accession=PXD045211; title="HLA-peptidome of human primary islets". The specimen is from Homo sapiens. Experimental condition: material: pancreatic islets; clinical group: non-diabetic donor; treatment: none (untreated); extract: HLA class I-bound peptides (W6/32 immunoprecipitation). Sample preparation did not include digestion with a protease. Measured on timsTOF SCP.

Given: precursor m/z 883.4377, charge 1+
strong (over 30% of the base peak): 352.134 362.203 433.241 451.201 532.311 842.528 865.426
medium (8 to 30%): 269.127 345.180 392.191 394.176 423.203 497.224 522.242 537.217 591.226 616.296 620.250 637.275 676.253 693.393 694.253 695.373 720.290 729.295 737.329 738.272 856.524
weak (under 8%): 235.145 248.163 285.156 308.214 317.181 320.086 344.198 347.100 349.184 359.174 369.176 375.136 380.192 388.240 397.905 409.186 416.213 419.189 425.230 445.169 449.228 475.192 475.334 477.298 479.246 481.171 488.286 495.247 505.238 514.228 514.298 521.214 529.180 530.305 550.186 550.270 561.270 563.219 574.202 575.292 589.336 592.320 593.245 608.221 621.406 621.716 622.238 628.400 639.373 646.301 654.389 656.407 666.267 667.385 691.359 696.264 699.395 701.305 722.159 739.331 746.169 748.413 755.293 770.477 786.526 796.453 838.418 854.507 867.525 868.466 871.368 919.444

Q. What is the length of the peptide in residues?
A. Its length is 8 residues.

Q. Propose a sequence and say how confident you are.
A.
* GMYVANTK [very strong]

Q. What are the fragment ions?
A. 248.163 (y2), 362.203 (y3), 433.241 (y4), 532.311 (y5), 695.373 (y6), 352.134 (b3), 451.201 (b4), 522.242 (b5), 737.329 (b7), 344.198 (y3-H2O), 416.213 (y4-NH3), 514.298 (y5-H2O), 423.203 (a4), 865.426 (p-H2O), 285.156 (VAN internal), 394.176 (MYV internal)

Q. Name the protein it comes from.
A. E3 ubiquitin-protein ligase UBR4 (UBR4, Q5T4S7), residues 2325 to 2332.